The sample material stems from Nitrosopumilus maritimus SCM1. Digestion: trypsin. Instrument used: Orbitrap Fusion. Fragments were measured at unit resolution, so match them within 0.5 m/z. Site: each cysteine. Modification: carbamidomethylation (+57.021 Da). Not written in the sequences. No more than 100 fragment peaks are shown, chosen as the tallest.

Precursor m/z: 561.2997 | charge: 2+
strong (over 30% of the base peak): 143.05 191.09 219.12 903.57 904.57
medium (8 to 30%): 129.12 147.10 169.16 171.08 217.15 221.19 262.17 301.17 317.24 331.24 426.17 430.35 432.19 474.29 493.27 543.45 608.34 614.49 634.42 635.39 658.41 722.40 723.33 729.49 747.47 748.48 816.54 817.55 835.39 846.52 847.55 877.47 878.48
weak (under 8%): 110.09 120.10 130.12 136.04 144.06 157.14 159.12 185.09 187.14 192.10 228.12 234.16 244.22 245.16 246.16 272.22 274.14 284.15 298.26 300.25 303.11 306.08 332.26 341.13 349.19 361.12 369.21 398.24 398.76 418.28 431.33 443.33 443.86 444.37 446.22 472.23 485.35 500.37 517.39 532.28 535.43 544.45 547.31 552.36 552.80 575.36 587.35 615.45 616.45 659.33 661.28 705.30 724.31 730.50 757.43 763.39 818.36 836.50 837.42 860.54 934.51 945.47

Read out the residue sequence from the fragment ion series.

The precursor at m/z 561.2997, charge 2+, has a neutral mass of 1120.585 Da.

y ladder from the C-terminus, baseline water + proton = 19.018:
y1 147.10: +128.08 = K/Q
y2 246.16: +99.06 = V
y3 317.24: +71.08 = A
y4 430.35: +113.11 = L/I
y5 543.45: +113.10 = L/I
y6 614.49: +71.04 = A
y7 729.49: +115.00 = D
y8 816.54: +87.05 = S
y9 903.57: +87.03 = S
From the final y ion to the whole peptide (MH+): 218.02 = possibly A + F, or A + M(+15.99), or M + S (order not shown)

b ions read from the N-terminal end; the starting point is a proton (1.007):
b2 219.12: +218.11 = possibly A + F, or A + M(+15.99), or M + S (order not shown)
b3 306.08: +86.96 = S

Sequence with mass gaps: <218.11>SSDALLAV(K/Q). L = Leu or Ile.

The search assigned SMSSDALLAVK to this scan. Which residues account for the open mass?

Gap 218.11 -> SM (218.073)
The whole peptide comes to 1120.580 Da, against 1120.585 measured.

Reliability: firm
Assigned peaks: 147.10 is y1; 246.16 is y2; 317.24 is y3; 430.35 is y4; 543.45 is y5; 614.49 is y6; 729.49 is y7; 816.54 is y8; 903.57 is y9; 219.12 is b2; 306.08 is b3; 129.12 is y1-H2O; 300.25 is y3-NH3; 191.09 is a2; 431.33 is y4 isotope; 544.45 is y5 isotope; 615.45 is y6 isotope; 730.50 is y7 isotope; 817.55 is y8 isotope; 904.57 is y9 isotope